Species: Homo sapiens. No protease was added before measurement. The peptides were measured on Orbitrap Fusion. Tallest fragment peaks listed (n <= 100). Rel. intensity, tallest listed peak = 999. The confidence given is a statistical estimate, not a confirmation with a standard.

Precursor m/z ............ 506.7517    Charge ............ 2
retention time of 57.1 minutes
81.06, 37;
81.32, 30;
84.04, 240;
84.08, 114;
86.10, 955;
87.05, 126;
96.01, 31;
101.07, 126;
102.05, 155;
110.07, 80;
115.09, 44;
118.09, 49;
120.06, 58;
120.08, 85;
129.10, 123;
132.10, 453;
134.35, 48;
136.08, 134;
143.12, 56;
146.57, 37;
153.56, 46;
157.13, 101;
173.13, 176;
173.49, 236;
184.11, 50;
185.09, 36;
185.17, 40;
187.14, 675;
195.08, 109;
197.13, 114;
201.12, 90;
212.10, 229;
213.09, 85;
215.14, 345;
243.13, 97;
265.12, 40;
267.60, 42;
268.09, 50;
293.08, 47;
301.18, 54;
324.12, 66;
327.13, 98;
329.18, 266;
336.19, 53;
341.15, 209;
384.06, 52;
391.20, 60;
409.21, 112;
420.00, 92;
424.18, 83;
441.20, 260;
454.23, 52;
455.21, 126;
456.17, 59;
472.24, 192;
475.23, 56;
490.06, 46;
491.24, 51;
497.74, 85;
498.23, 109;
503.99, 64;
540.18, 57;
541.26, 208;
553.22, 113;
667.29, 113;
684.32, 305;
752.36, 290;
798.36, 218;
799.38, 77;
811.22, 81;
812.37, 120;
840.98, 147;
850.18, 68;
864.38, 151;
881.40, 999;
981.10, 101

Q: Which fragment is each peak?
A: 132.10 (y_1); 472.24 (y_4); 684.32 (y_6); 798.36 (y_7); 215.14 (b_2); 329.18 (b_3); 541.26 (b_5); 752.36 (b_7); 881.40 (b_8); 243.13 (y_2-18); 454.23 (y_4-18); 455.21 (y_4-17); 667.29 (y_6-17); 197.13 (b_2-18); 409.21 (b_4-17); 864.38 (b_8-17); 187.14 (a_2); 301.18 (a_3); 497.74 (p-18^2+); 498.23 (p-17^2+); 184.11 (internal-NP-28); 185.09 (internal-PD-28); 212.10 (internal-NP); 213.09 (internal-PD); 327.13 (internal-NPD); 341.15 (internal-PNE); 424.18 (internal-NPDP); 456.17 (internal-DPNE); 553.22 (internal-PDPNE); 84.04 (imm(E-18)); 86.10 (imm(L/I)); 87.05 (imm(N)); 102.05 (imm(E))

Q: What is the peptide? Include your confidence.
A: {"TLNPDPNEI": "very high, 99%"}

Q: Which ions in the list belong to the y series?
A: y1, y4, y6 and y7.

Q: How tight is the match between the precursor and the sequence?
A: +1.5 ppm, based on a calculated m/z of 506.7509.